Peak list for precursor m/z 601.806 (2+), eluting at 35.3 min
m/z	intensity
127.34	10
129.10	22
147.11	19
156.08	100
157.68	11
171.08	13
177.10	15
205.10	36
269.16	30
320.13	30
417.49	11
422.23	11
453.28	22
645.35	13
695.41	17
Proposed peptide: FGDSTELALLH
Probability correct: 0.99
Next best: -
PTMs: none; Chemical formula: C54H83N13O18; Backbone bonds with an ion: 6 of 10; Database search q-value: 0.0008; Measured neutral mass: 1201.597 Da
What each peak is:
y1	156.08
a2	177.10
b2	205.10
y2	269.16
b3	320.13
y4	453.28
y6	695.41

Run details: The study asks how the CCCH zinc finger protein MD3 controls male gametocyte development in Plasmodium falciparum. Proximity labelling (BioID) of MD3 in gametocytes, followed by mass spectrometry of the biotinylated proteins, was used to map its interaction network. Proteins were proteolysed with trypsin. Which fragmentation method? HCD.